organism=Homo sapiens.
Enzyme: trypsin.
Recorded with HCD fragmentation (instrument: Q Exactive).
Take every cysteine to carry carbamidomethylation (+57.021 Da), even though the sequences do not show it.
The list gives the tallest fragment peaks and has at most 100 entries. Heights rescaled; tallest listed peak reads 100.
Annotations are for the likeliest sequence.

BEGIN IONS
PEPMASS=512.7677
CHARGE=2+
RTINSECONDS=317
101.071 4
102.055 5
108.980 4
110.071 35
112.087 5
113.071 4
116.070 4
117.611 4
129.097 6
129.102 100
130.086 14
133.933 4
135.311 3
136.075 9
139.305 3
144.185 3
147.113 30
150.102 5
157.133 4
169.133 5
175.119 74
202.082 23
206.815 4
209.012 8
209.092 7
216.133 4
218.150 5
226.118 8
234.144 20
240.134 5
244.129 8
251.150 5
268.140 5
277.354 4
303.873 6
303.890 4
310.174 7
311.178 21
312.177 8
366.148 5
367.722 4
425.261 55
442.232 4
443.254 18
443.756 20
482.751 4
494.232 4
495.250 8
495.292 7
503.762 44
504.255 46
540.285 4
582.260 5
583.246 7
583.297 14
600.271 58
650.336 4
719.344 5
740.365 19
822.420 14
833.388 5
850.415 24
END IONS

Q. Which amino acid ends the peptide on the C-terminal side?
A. Arginine (R)

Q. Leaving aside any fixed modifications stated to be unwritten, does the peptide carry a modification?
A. Modifications to report: none.

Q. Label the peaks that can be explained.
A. 175.12 = y1, 312.18 = y2, 425.26 = y3, 540.29 = y4, 740.37 = y6, 600.27 = b5, 850.42 = b7, 268.14 = b2-NH3, 582.26 = b5-H2O, 583.25 = b5-NH3, 833.39 = b7-NH3, 101.07 = a1, 822.42 = a7, 503.76 = precursor-H2O^2+, 504.26 = precursor-NH3^2+, 251.15 = internal IH, 102.06 = immonium E, 110.07 = immonium H, 112.09 = immonium R-NH3

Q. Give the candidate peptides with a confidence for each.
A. QRAEDIHR
ID confidence: 98%

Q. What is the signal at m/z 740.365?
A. For m/z 740.365, the assignment is y6: the last 6 residues (AEDIHR), charge 1+.

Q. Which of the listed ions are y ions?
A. y1, y2, y3, y4 and y6.

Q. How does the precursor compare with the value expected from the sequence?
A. We calculate m/z 512.7678, so the error is -0.1 ppm.